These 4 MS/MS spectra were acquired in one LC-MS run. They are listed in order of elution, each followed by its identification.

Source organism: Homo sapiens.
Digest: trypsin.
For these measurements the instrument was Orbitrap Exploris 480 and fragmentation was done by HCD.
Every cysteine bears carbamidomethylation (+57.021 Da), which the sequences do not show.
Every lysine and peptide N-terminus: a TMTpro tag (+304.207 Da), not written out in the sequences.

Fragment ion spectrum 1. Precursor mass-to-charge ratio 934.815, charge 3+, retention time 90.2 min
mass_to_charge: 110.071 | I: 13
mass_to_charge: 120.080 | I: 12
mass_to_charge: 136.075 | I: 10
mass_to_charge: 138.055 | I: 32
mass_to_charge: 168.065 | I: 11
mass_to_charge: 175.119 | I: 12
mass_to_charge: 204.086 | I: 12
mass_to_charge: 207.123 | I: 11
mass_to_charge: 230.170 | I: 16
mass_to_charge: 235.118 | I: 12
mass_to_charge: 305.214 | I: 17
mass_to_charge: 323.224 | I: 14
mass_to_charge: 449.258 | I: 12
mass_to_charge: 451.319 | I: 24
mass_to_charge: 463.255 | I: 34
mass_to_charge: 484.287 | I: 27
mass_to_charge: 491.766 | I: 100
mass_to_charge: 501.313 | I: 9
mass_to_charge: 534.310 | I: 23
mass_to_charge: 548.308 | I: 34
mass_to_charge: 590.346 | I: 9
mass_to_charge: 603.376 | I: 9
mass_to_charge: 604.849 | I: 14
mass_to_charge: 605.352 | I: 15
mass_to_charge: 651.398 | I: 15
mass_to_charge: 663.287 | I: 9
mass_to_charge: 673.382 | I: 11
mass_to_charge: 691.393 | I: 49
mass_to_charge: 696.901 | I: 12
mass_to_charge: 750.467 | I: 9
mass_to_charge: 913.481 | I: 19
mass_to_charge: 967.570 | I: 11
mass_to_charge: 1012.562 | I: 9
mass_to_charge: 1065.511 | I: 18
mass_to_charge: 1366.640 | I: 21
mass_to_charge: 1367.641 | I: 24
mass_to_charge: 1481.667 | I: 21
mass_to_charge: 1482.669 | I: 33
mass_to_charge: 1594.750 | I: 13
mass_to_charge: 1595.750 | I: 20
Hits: {"EVGTPHGIILDSVDAAFICPGSSR": "90%"}
Chemical formula: C116[13C]7H197N31[15N]2O39S | Explained intensity: 65% | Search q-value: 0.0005 | From protein: Hemopexin (HPX, P02790) | Observed mass: 2801.423 Da | Order not fixed by the main ion series: E1-G3, P5-H6, S12-D14, A15-I18, C19-S23
Ions assigned:
mass_to_charge: 110.071 | I: 13 | annotation: imm H
mass_to_charge: 120.080 | I: 12 | annotation: imm F
mass_to_charge: 136.075 | I: 10 | annotation: n/a
mass_to_charge: 138.055 | I: 32 | annotation: n/a
mass_to_charge: 168.065 | I: 11 | annotation: n/a
mass_to_charge: 175.119 | I: 12 | annotation: y_1
mass_to_charge: 204.086 | I: 12 | annotation: n/a
mass_to_charge: 207.123 | I: 11 | annotation: internal PH-28
mass_to_charge: 230.170 | I: 16 | annotation: n/a
mass_to_charge: 235.118 | I: 12 | annotation: internal PH
mass_to_charge: 305.214 | I: 17 | annotation: tag ion
mass_to_charge: 323.224 | I: 14 | annotation: n/a
mass_to_charge: 449.258 | I: 12 | annotation: n/a
mass_to_charge: 451.319 | I: 24 | annotation: n/a
mass_to_charge: 463.255 | I: 34 | annotation: b_6^2+
mass_to_charge: 484.287 | I: 27 | annotation: n/a
mass_to_charge: 491.766 | I: 100 | annotation: b_7^2+
mass_to_charge: 501.313 | I: 9 | annotation: n/a
mass_to_charge: 534.310 | I: 23 | annotation: n/a
mass_to_charge: 548.308 | I: 34 | annotation: b_8^2+
mass_to_charge: 590.346 | I: 9 | annotation: b_3
mass_to_charge: 603.376 | I: 9 | annotation: n/a
mass_to_charge: 604.849 | I: 14 | annotation: b_9^2+
mass_to_charge: 605.352 | I: 15 | annotation: b_9^2+ M+1
mass_to_charge: 651.398 | I: 15 | annotation: n/a
mass_to_charge: 663.287 | I: 9 | annotation: y_6
mass_to_charge: 673.382 | I: 11 | annotation: b_4-18
mass_to_charge: 691.393 | I: 49 | annotation: b_4
mass_to_charge: 696.901 | I: 12 | annotation: n/a
mass_to_charge: 750.467 | I: 9 | annotation: n/a
mass_to_charge: 913.481 | I: 19 | annotation: n/a
mass_to_charge: 967.570 | I: 11 | annotation: n/a
mass_to_charge: 1012.562 | I: 9 | annotation: n/a
mass_to_charge: 1065.511 | I: 18 | annotation: y_10
mass_to_charge: 1366.640 | I: 21 | annotation: y_13
mass_to_charge: 1367.641 | I: 24 | annotation: y_13 M+1
mass_to_charge: 1481.667 | I: 21 | annotation: y_14
mass_to_charge: 1482.669 | I: 33 | annotation: y_14 M+1
mass_to_charge: 1594.750 | I: 13 | annotation: y_15
mass_to_charge: 1595.750 | I: 20 | annotation: y_15 M+1
Probable co-eluting peptide: KDDPLTNLNTAFDVAEK, 3+, precursor 935.19. Ions: 451.319 -> y_1, 651.398 -> y_3, 750.467 -> y_4, 967.570 -> b_3, 1012.562 -> y_6

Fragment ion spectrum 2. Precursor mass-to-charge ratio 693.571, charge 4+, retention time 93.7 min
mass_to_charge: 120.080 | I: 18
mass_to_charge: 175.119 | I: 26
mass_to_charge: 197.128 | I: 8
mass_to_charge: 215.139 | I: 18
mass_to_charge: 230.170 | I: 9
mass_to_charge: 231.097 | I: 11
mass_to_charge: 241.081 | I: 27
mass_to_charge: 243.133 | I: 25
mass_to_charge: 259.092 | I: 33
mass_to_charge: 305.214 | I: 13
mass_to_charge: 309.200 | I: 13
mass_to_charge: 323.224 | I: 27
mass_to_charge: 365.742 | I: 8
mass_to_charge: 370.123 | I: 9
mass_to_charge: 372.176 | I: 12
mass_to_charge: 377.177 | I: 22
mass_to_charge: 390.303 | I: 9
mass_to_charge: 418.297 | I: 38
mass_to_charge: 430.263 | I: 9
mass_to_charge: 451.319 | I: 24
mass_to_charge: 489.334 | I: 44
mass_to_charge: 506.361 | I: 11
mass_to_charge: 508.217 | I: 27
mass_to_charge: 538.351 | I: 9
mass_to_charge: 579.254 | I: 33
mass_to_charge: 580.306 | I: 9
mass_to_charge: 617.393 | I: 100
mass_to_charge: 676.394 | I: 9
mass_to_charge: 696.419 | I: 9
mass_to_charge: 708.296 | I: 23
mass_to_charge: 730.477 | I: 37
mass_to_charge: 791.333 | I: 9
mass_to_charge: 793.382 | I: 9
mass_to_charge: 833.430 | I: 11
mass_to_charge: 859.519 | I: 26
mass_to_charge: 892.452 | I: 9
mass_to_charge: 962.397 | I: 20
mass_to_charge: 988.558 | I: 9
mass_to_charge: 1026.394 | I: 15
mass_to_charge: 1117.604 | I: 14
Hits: {"IAQLEEELEEEQGNM(+15.99)EAMSDR": "99%"}
Chemical formula: C106[13C]7H184N28[15N]2O46S2 | Explained intensity: 75% | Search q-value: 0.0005 | From protein: Myosin-11 (MYH11, P35749) | Observed mass: 2770.255 Da | Order not fixed by the main ion series: L8-Q12, G13-M15, S19-D20
Ions assigned:
mass_to_charge: 120.080 | I: 18 | annotation: n/a
mass_to_charge: 175.119 | I: 26 | annotation: y_1
mass_to_charge: 197.128 | I: 8 | annotation: n/a
mass_to_charge: 215.139 | I: 18 | annotation: internal LE-28
mass_to_charge: 230.170 | I: 9 | annotation: n/a
mass_to_charge: 231.097 | I: 11 | annotation: internal EE-28
mass_to_charge: 241.081 | I: 27 | annotation: internal EE-18
mass_to_charge: 243.133 | I: 25 | annotation: internal LE
mass_to_charge: 259.092 | I: 33 | annotation: internal EE
mass_to_charge: 305.214 | I: 13 | annotation: tag ion
mass_to_charge: 309.200 | I: 13 | annotation: n/a
mass_to_charge: 323.224 | I: 27 | annotation: n/a
mass_to_charge: 365.742 | I: 8 | annotation: n/a
mass_to_charge: 370.123 | I: 9 | annotation: n/a
mass_to_charge: 372.176 | I: 12 | annotation: internal LEE
mass_to_charge: 377.177 | I: 22 | annotation: y_3
mass_to_charge: 390.303 | I: 9 | annotation: a_1
mass_to_charge: 418.297 | I: 38 | annotation: b_1
mass_to_charge: 430.263 | I: 9 | annotation: n/a
mass_to_charge: 451.319 | I: 24 | annotation: n/a
mass_to_charge: 489.334 | I: 44 | annotation: b_2
mass_to_charge: 506.361 | I: 11 | annotation: n/a
mass_to_charge: 508.217 | I: 27 | annotation: y_4
mass_to_charge: 538.351 | I: 9 | annotation: n/a
mass_to_charge: 579.254 | I: 33 | annotation: y_5
mass_to_charge: 580.306 | I: 9 | annotation: n/a
mass_to_charge: 617.393 | I: 100 | annotation: b_3
mass_to_charge: 676.394 | I: 9 | annotation: n/a
mass_to_charge: 696.419 | I: 9 | annotation: n/a
mass_to_charge: 708.296 | I: 23 | annotation: y_6
mass_to_charge: 730.477 | I: 37 | annotation: b_4
mass_to_charge: 791.333 | I: 9 | annotation: y_7-64
mass_to_charge: 793.382 | I: 9 | annotation: n/a
mass_to_charge: 833.430 | I: 11 | annotation: n/a
mass_to_charge: 859.519 | I: 26 | annotation: b_5
mass_to_charge: 892.452 | I: 9 | annotation: n/a
mass_to_charge: 962.397 | I: 20 | annotation: y_9-64
mass_to_charge: 988.558 | I: 9 | annotation: b_6
mass_to_charge: 1026.394 | I: 15 | annotation: y_9
mass_to_charge: 1117.604 | I: 14 | annotation: b_7

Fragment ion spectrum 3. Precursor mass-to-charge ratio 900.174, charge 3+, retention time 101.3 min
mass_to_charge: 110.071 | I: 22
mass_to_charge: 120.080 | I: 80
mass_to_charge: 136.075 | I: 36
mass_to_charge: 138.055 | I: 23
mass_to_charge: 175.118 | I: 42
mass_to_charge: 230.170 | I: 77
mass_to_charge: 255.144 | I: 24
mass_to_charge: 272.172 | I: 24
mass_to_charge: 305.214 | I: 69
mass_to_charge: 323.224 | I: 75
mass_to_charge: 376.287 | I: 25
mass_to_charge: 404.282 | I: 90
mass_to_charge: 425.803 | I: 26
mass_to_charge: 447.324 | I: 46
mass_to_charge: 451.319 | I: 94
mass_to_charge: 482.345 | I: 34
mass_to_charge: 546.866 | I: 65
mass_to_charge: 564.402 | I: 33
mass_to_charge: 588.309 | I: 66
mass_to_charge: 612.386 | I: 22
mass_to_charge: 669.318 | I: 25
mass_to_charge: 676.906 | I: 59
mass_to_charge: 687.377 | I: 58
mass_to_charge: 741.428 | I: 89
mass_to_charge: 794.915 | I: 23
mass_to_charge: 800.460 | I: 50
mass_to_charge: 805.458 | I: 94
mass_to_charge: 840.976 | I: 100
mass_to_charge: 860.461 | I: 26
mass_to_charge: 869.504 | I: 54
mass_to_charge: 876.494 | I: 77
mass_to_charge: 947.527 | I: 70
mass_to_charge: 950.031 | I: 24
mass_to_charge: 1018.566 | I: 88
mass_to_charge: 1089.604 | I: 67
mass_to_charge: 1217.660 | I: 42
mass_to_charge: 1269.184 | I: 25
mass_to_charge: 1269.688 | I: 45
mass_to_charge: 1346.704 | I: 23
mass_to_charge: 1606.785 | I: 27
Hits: {"KLLEMEEQAAFLVGSATPR": "99%"}
Chemical formula: C108[13C]14H202N26[15N]4O35S | Explained intensity: 65% | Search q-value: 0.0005 | From protein: Amine oxidase [copper-containing] 3 (AOC3, Q16853) | Observed mass: 2697.500 Da | Order not fixed by the main ion series: K1-L2, G14-T17
Ions assigned:
mass_to_charge: 110.071 | I: 22 | annotation: n/a
mass_to_charge: 120.080 | I: 80 | annotation: imm F
mass_to_charge: 136.075 | I: 36 | annotation: n/a
mass_to_charge: 138.055 | I: 23 | annotation: n/a
mass_to_charge: 175.118 | I: 42 | annotation: y_1
mass_to_charge: 230.170 | I: 77 | annotation: n/a
mass_to_charge: 255.144 | I: 24 | annotation: y_2-17
mass_to_charge: 272.172 | I: 24 | annotation: y_2
mass_to_charge: 305.214 | I: 69 | annotation: tag ion
mass_to_charge: 323.224 | I: 75 | annotation: n/a
mass_to_charge: 376.287 | I: 25 | annotation: n/a
mass_to_charge: 404.282 | I: 90 | annotation: n/a
mass_to_charge: 425.803 | I: 26 | annotation: b_2^2+
mass_to_charge: 447.324 | I: 46 | annotation: n/a
mass_to_charge: 451.319 | I: 94 | annotation: n/a
mass_to_charge: 482.345 | I: 34 | annotation: b_3^2+
mass_to_charge: 546.866 | I: 65 | annotation: b_4^2+
mass_to_charge: 564.402 | I: 33 | annotation: n/a
mass_to_charge: 588.309 | I: 66 | annotation: y_6
mass_to_charge: 612.386 | I: 22 | annotation: b_5^2+
mass_to_charge: 669.318 | I: 25 | annotation: n/a
mass_to_charge: 676.906 | I: 59 | annotation: b_6^2+
mass_to_charge: 687.377 | I: 58 | annotation: y_7
mass_to_charge: 741.428 | I: 89 | annotation: b_7^2+
mass_to_charge: 794.915 | I: 23 | annotation: n/a
mass_to_charge: 800.460 | I: 50 | annotation: y_8
mass_to_charge: 805.458 | I: 94 | annotation: b_8^2+
mass_to_charge: 840.976 | I: 100 | annotation: b_9^2+
mass_to_charge: 860.461 | I: 26 | annotation: n/a
mass_to_charge: 869.504 | I: 54 | annotation: n/a
mass_to_charge: 876.494 | I: 77 | annotation: b_10^2+
mass_to_charge: 947.527 | I: 70 | annotation: y_9
mass_to_charge: 950.031 | I: 24 | annotation: b_11^2+
mass_to_charge: 1018.566 | I: 88 | annotation: y_10
mass_to_charge: 1089.604 | I: 67 | annotation: y_11
mass_to_charge: 1217.660 | I: 42 | annotation: y_12
mass_to_charge: 1269.184 | I: 25 | annotation: n/a
mass_to_charge: 1269.688 | I: 45 | annotation: n/a
mass_to_charge: 1346.704 | I: 23 | annotation: y_13
mass_to_charge: 1606.785 | I: 27 | annotation: y_15

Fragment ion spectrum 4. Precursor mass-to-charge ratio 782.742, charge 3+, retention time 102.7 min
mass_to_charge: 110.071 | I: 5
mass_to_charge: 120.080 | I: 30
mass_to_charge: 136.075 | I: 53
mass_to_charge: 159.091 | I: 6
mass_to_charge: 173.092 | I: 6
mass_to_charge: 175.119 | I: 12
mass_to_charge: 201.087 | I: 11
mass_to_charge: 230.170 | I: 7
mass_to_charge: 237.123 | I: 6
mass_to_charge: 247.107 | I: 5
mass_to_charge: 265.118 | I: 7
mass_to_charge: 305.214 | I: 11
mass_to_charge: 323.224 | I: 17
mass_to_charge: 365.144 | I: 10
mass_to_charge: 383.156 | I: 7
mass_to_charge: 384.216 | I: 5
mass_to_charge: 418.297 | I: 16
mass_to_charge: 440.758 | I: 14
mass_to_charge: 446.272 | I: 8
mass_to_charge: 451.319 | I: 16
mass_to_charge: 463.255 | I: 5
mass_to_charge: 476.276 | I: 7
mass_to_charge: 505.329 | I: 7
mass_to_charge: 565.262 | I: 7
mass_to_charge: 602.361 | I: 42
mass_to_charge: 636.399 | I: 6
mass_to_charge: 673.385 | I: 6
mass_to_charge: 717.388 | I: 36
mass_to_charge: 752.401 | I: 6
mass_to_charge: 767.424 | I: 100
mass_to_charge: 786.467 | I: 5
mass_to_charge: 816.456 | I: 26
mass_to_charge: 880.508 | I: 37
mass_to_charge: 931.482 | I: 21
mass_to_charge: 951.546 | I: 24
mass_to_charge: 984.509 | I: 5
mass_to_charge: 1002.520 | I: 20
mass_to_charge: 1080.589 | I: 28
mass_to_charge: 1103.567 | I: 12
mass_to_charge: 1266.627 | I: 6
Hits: {"ISFDLAEYTADVDGVGTLR": "99%"}
Chemical formula: C98[13C]7H165N23[15N]2O35 | Explained intensity: 80% | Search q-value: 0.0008 | From protein: GDP-mannose 4,6 dehydratase (GMDS, O60547) | Observed mass: 2345.204 Da | Order not fixed by the main ion series: F3-D4, G14-V15, G16-L18
Ions assigned:
mass_to_charge: 110.071 | I: 5 | annotation: n/a
mass_to_charge: 120.080 | I: 30 | annotation: imm F
mass_to_charge: 136.075 | I: 53 | annotation: imm Y
mass_to_charge: 159.091 | I: 6 | annotation: n/a
mass_to_charge: 173.092 | I: 6 | annotation: internal TA
mass_to_charge: 175.119 | I: 12 | annotation: y_1
mass_to_charge: 201.087 | I: 11 | annotation: internal AE
mass_to_charge: 230.170 | I: 7 | annotation: n/a
mass_to_charge: 237.123 | I: 6 | annotation: internal YT-28
mass_to_charge: 247.107 | I: 5 | annotation: internal YT-18
mass_to_charge: 265.118 | I: 7 | annotation: internal YT
mass_to_charge: 305.214 | I: 11 | annotation: tag ion
mass_to_charge: 323.224 | I: 17 | annotation: n/a
mass_to_charge: 365.144 | I: 10 | annotation: n/a
mass_to_charge: 383.156 | I: 7 | annotation: n/a
mass_to_charge: 384.216 | I: 5 | annotation: n/a
mass_to_charge: 418.297 | I: 16 | annotation: b_1
mass_to_charge: 440.758 | I: 14 | annotation: n/a
mass_to_charge: 446.272 | I: 8 | annotation: y_4
mass_to_charge: 451.319 | I: 16 | annotation: n/a
mass_to_charge: 463.255 | I: 5 | annotation: n/a
mass_to_charge: 476.276 | I: 7 | annotation: n/a
mass_to_charge: 505.329 | I: 7 | annotation: b_2
mass_to_charge: 565.262 | I: 7 | annotation: n/a
mass_to_charge: 602.361 | I: 42 | annotation: y_6
mass_to_charge: 636.399 | I: 6 | annotation: n/a
mass_to_charge: 673.385 | I: 6 | annotation: n/a
mass_to_charge: 717.388 | I: 36 | annotation: y_7
mass_to_charge: 752.401 | I: 6 | annotation: n/a
mass_to_charge: 767.424 | I: 100 | annotation: b_4
mass_to_charge: 786.467 | I: 5 | annotation: n/a
mass_to_charge: 816.456 | I: 26 | annotation: y_8
mass_to_charge: 880.508 | I: 37 | annotation: b_5
mass_to_charge: 931.482 | I: 21 | annotation: y_9
mass_to_charge: 951.546 | I: 24 | annotation: b_6
mass_to_charge: 984.509 | I: 5 | annotation: y_10-18
mass_to_charge: 1002.520 | I: 20 | annotation: y_10
mass_to_charge: 1080.589 | I: 28 | annotation: b_7
mass_to_charge: 1103.567 | I: 12 | annotation: y_11
mass_to_charge: 1266.627 | I: 6 | annotation: y_12